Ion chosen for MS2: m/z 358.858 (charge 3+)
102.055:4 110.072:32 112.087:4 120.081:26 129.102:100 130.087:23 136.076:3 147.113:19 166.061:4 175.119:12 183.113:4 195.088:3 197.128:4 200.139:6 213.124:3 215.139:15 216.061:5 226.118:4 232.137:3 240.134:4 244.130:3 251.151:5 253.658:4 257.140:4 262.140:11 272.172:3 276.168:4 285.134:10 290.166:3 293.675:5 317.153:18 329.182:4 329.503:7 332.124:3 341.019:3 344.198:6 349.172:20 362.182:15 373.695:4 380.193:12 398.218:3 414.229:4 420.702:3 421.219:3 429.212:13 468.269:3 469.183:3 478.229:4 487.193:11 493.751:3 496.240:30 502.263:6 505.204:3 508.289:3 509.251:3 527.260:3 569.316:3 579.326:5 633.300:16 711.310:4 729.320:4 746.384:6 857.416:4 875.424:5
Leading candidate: AKEIHFSDK
Assignment confidence: 99%
Next best: nothing close
Modified residues: none
Elemental formula: C48H75N13O15
Matched intensity: 77%
Bond coverage: 8 of 8
Precursor neutral mass: 1073.552 Da
Order not shown by the fragments: none
Peak annotations:
102.055 4 Imm-E
110.072 32 Imm-H
112.087 4 unassigned
120.081 26 Imm-F
129.102 100 y1-H2O
130.087 23 y1-NH3
136.076 3 unassigned
147.113 19 y1
166.061 4 unassigned
175.119 12 unassigned
183.113 4 b2-NH3
195.088 3 unassigned
197.128 4 unassigned
200.139 6 b2
213.124 3 b4-NH3++
215.139 15 unassigned
216.061 5 unassigned
226.118 4 unassigned
232.137 3 unassigned
240.134 4 unassigned
244.130 3 y2-H2O
251.151 5 IH internal
253.658 4 unassigned
257.140 4 HF-CO internal
262.140 11 y2
272.172 3 unassigned
276.168 4 unassigned
285.134 10 HF internal
290.166 3 b5++
293.675 5 unassigned
317.153 18 y5++
329.182 4 b3
329.503 7 unassigned
332.124 3 unassigned
341.019 3 unassigned
344.198 6 unassigned
349.172 20 y3
362.182 15 EIH-H2O internal
373.695 4 y6++
380.193 12 EIH internal
398.218 3 IHF internal
414.229 4 unassigned
420.702 3 unassigned
421.219 3 unassigned
429.212 13 y7-H2O++
468.269 3 unassigned
469.183 3 unassigned
478.229 4 y4-H2O
487.193 11 HFSD internal
493.751 3 y8-NH3++
496.240 30 y4
502.263 6 y8++
505.204 3 unassigned
508.289 3 KEIH internal
509.251 3 unassigned
527.260 3 EIHF internal
569.316 3 unassigned
579.326 5 b5
633.300 16 y5
711.310 4 unassigned
729.320 4 unassigned
746.384 6 y6
857.416 4 y7-H2O
875.424 5 y7

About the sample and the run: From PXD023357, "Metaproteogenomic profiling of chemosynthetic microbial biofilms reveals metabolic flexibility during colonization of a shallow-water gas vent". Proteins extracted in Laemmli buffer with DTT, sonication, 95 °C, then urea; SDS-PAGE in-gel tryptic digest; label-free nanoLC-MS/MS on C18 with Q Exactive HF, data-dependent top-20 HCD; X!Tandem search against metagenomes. Sample details: organism: microbial mat metagenome (Epsilon- and Gammaproteobacteria); material: filamentous microbial biofilm; setting: shallow-water marine gas vent, about 3 m depth; extract: total protein, Laemmli buffer and urea, in-gel trypsin digest; method: label-free nanoLC-MS/MS, C18, Q Exactive HF, data-dependent acquisition. Protease for the digest: trypsin.